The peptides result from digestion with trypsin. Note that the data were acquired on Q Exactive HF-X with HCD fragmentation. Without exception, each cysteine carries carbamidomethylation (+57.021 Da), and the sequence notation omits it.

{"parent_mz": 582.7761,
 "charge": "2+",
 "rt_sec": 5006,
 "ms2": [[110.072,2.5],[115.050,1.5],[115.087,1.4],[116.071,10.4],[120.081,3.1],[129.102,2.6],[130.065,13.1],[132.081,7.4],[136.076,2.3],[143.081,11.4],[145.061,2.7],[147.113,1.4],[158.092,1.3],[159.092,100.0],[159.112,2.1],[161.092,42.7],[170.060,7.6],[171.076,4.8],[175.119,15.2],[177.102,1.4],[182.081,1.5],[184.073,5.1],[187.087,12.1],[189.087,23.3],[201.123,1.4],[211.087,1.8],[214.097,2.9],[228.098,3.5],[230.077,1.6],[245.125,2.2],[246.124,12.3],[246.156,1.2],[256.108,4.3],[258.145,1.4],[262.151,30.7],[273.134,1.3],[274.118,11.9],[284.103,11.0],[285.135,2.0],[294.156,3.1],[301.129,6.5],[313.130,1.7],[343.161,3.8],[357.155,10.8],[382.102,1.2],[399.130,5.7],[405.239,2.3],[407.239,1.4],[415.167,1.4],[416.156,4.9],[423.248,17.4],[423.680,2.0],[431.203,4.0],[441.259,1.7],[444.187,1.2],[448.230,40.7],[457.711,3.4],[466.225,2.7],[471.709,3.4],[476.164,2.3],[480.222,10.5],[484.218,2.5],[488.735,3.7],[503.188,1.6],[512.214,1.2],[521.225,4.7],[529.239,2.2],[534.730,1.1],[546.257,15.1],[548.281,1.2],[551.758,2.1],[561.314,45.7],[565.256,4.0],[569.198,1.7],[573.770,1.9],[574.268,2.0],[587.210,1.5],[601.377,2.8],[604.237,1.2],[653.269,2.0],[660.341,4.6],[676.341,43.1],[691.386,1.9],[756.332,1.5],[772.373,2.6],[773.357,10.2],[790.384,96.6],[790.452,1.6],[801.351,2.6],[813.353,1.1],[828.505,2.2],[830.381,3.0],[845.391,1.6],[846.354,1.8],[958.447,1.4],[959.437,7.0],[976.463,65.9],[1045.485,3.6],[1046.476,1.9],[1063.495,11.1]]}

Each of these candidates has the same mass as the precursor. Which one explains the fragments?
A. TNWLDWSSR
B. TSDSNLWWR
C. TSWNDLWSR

Answer: C, TSWNDLWSR.

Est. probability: 99%
Explained peaks: 158.09 (y1-NH3); 159.09 (imm W); 161.09 (a2); 171.08 (b2-H2O); 175.12 (y1); 189.09 (b2); 230.08 (int. ND); 245.13 (y2-NH3); 246.12 (int. SW-CO); 256.11 (int. SW-H2O); 262.15 (y2); 273.13 (int. WN-CO); 274.12 (int. SW); 301.13 (int. WN); 343.16 (int. NDL); 357.16 (b3-H2O); 416.16 (int. WND); 431.20 (y3-NH3); 448.23 (y3); 480.22 (y7-NH3 2+); 488.74 (y7 2+); 503.19 (int. SWND); 529.24 (int. WNDL); 561.31 (y4); 573.77 (precursor-H2O 2+); 574.27 (precursor-H2O 2+ iso1); 587.21 (b5-NH3); 604.24 (b5); 676.34 (y5); 772.37 (y6-H2O); 773.36 (y6-NH3); 790.38 (y6); 958.45 (y7-H2O); 959.44 (y7-NH3); 976.46 (y7); 1045.49 (y8-H2O); 1046.48 (y8-NH3); 1063.50 (y8)